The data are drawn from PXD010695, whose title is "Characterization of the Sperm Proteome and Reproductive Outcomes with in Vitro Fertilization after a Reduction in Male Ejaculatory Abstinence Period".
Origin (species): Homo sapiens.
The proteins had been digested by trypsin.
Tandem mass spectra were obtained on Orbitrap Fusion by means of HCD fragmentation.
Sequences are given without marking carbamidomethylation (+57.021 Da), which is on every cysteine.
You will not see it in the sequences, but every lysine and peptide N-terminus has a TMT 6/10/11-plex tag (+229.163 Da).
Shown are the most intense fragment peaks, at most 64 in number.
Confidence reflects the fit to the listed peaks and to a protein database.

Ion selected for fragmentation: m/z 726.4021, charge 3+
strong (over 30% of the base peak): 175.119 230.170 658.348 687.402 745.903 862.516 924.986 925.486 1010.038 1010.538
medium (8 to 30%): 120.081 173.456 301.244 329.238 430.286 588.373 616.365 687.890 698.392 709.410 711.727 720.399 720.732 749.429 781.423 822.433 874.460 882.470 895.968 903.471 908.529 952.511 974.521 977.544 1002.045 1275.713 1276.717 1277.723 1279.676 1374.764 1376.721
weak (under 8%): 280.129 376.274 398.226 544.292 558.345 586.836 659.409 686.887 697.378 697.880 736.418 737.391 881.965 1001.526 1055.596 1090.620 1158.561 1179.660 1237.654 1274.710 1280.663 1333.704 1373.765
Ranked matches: unassigned